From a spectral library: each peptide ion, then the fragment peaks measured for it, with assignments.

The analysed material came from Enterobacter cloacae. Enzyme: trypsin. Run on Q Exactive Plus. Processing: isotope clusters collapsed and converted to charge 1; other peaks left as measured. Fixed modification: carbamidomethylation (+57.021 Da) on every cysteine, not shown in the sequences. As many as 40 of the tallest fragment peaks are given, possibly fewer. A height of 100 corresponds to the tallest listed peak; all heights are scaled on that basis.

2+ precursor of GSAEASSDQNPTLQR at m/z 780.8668
159.078 / 8 <int(SA)>
175.119 / 16 <y(1)>
189.333 / 8
198.087 / 34 <b(3)-H2O>
201.087 / 49 <int(AE)>
272.125 / 20 <int(AEA)>
277.179 / 9
303.178 / 31 <y(2)>
303.238 / 9
341.144 / 10
345.141 / 10 <b(4)>
398.167 / 11 <b(5)-H2O>
416.176 / 10 <b(5)>
614.367 / 84 <y(5)>
646.159 / 8
728.418 / 22 <y(6)>
856.468 / 41 <y(7)>
938.411 / 11
947.373 / 10 <b(10)>
971.495 / 21 <y(8)>
972.477 / 11
1058.526 / 58 <y(9)>
1145.552 / 100 <y(10)>
1147.550 / 11
1216.599 / 80 <y(11)>
Conf.: almost certain

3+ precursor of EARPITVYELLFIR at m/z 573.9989
120.081 / 15 <F immonium>
129.103 / 9
136.076 / 100 <Y immonium>
147.113 / 12
173.129 / 9
175.119 / 35 <y(1)>
185.129 / 8
187.144 / 14 <int(IT-CO)>
215.139 / 8 <int(IT)>
233.165 / 11 <int(LF-CO)>
261.162 / 14 <int(LF)>
265.118 / 16 <int(YE-CO)>
271.177 / 12 <y(2)-NH3>
288.204 / 15 <y(2)>
293.113 / 23 <int(YE)>
325.684 / 8 <b(6)-H2O^2>
435.273 / 76 <y(3)>
531.328 / 15 <y(4)-NH3>
548.359 / 88 <y(4)>
557.308 / 7
593.298 / 7
639.302 / 17
650.362 / 44 <b(6)-H2O>
661.441 / 87 <y(5)>
668.374 / 51 <b(6)>
706.380 / 8
723.421 / 12
739.448 / 39 <a(7)>
749.433 / 20 <b(7)-H2O>
767.443 / 100 <b(7)>
772.479 / 8 <y(6)-H2O>
790.484 / 69 <y(6)>
809.405 / 32
837.424 / 7
902.512 / 7 <a(8)>
930.506 / 28 <b(8)>
953.546 / 66 <y(7)>
1031.556 / 11 <a(9)>
1059.548 / 60 <b(9)>
1172.638 / 11 <b(10)>
Conf.: almost certain

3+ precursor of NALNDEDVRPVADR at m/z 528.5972
110.069 / 3
113.068 / 4
127.084 / 3
129.100 / 4
136.073 / 3
141.063 / 11
157.131 / 4
158.089 / 33
175.116 / 24
186.084 / 19
240.135 / 3
265.118 / 3
282.144 / 4 <b(3)-NH3>
299.172 / 8 <b(3)>
372.225 / 7
385.256 / 3
486.306 / 4
557.306 / 15 <y(5)>
634.318 / 3
638.367 / 4
656.411 / 3
677.342 / 3
696.383 / 3 <y(6)-NH3>
713.405 / 5 <y(6)>
812.475 / 84 <y(7)>
820.384 / 4
927.503 / 8 <y(8)>
1038.545 / 3 <y(9)-H2O>
1056.550 / 34 <y(9)>
1111.513 / 6
1154.570 / 3
1171.574 / 17 <y(10)>
1224.588 / 6
1268.592 / 21 <y(11)-NH3>
1285.616 / 97 <y(11)>
1296.586 / 5
1381.677 / 8 <y(12)-NH3>
1398.702 / 100 <y(12)>
1469.739 / 13 <y(13)>
1479.723 / 57
Conf.: almost certain

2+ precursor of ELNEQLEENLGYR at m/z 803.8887
129.103 / 7
175.119 / 15 <y(1)>
197.129 / 16
215.140 / 29 <a(2)>
225.124 / 15 <b(2)-H2O>
226.083 / 10 <int(NE-H2O)>
243.133 / 11 <b(2)>
244.093 / 23 <int(NE)>
338.183 / 7 <y(2)>
339.165 / 30 <b(3)-H2O>
355.124 / 6
357.178 / 11 <b(3)>
372.152 / 12 <int(NEQ)>
395.205 / 31 <y(3)>
451.185 / 6
468.209 / 22 <b(4)-H2O>
485.236 / 5 <int(LNEQ)>
486.222 / 9 <b(4)>
508.292 / 12 <y(4)>
561.225 / 5
579.243 / 5
596.269 / 5 <b(5)-H2O>
597.254 / 6 <b(5)-NH3>
614.279 / 5 <b(5)>
622.333 / 27 <y(5)>
733.359 / 7 <y(6)-H2O>
751.375 / 45 <y(6)>
862.408 / 7 <y(7)-H2O>
863.393 / 7 <y(7)-NH3>
880.417 / 98 <y(7)>
976.484 / 5 <y(8)-NH3>
993.502 / 100 <y(8)>
1103.551 / 7 <y(9)-H2O>
1104.536 / 20 <y(9)-NH3>
1121.561 / 49 <y(9)>
1232.592 / 8 <y(10)-H2O>
1250.605 / 33 <y(10)>
1347.625 / 5 <y(11)-NH3>
1364.650 / 27 <y(11)>
1604.847 / 32
Conf.: almost certain

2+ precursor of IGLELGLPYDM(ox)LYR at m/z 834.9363
129.101 / 15
171.113 / 8 <b(2)>
197.165 / 19
243.134 / 5
284.140 / 12
284.197 / 8 <b(3)>
300.156 / 12 <int(GLE)>
327.276 / 8
333.177 / 5
337.260 / 13
338.245 / 5
355.271 / 26
385.245 / 4 <a(4)>
397.224 / 7
404.215 / 15
413.241 / 12 <b(4)>
470.263 / 6
481.304 / 9
512.251 / 6
519.243 / 6
555.352 / 6 <a(6)>
583.347 / 7 <b(6)>
598.303 / 5 <y(4)>
632.326 / 6
802.433 / 20
909.451 / 51 <y(7)-CH4SO>
917.460 / 18
973.446 / 54 <y(7)>
1022.533 / 6 <y(8)-CH4SO>
1030.544 / 16
1079.555 / 25 <y(9)-CH4SO>
1086.533 / 7 <y(8)>
1143.552 / 25 <y(9)>
1192.638 / 10 <y(10)-CH4SO>
1216.624 / 11
1256.636 / 9 <y(10)>
1264.737 / 4
1313.677 / 100 <b(12)-H2O>
1426.761 / 19
1667.942 / 35
Conf.: almost certain

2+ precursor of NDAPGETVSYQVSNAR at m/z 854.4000
127.087 / 2 <int(PG-CO)>
129.103 / 2
136.076 / 5 <Y immonium>
155.082 / 4 <int(PG)>
175.120 / 3 <y(1)>
202.083 / 2 <a(2)>
213.052 / 3 <b(2)-NH3>
230.078 / 21 <b(2)>
242.078 / 2
246.157 / 2 <y(2)>
256.131 / 2
266.078 / 1
283.105 / 2 <b(3)-H2O>
284.090 / 5 <b(3)-NH3>
284.126 / 15 <int(DAP)>
301.116 / 15 <b(3)>
318.146 / 1
335.174 / 3
360.202 / 2 <y(3)>
367.162 / 7
385.174 / 8 <int(PGET)>
398.169 / 1 <b(4)>
447.233 / 11 <y(4)>
456.249 / 2
466.232 / 5
484.244 / 4 <int(PGETV)>
546.302 / 5 <y(5)>
674.362 / 11 <y(6)>
837.427 / 12 <y(7)>
924.457 / 44 <y(8)>
1023.527 / 18 <y(9)>
1083.434 / 2
1124.574 / 27 <y(10)>
1246.614 / 1
1253.623 / 6 <y(11)>
1310.642 / 14 <y(12)>
1372.573 / 5
1389.683 / 13 <y(13)-H2O>
1407.692 / 100 <y(13)>
1478.731 / 6 <y(14)>
Conf.: almost certain